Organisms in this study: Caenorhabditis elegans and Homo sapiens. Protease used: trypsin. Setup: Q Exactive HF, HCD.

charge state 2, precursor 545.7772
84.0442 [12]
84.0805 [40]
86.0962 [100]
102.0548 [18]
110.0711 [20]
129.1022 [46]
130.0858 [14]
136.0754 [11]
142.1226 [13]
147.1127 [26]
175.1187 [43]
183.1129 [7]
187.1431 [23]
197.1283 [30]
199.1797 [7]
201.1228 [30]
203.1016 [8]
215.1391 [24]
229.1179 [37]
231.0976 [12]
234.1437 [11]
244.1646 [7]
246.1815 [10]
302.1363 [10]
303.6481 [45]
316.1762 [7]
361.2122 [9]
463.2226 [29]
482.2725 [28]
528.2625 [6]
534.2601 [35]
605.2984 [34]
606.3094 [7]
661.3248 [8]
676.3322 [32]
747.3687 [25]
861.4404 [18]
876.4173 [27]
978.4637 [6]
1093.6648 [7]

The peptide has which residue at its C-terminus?
Arginine (R).

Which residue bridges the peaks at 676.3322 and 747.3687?
gap=71.0365; residue=alanine (A); residue mass=71.0371

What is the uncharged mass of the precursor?
From (m/z − 1.00728) × 2 we get 1089.540 Da.

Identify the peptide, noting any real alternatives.
LTEAAAAGSGSR
Assignment confidence: 99%

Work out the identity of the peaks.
{"y1": 175.1187, "y5": 463.2226, "y6": 534.2601, "y7": 605.2984, "y8": 676.3322, "y9": 747.3687, "y10": 876.4173, "b2": 215.1391, "b2-H2O": 197.1283, "a2": 187.1431, "int(TE-CO)": 203.1016, "int(TE)": 231.0976, "immonium E-H2O": 84.0442, "immonium L/I": 86.0962, "immonium E": 102.0548}

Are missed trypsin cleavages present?
It has none.

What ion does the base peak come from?
The ion observed at m/z 86.0962 is immonium L/I. It represents the immonium ion of leucine or isoleucine.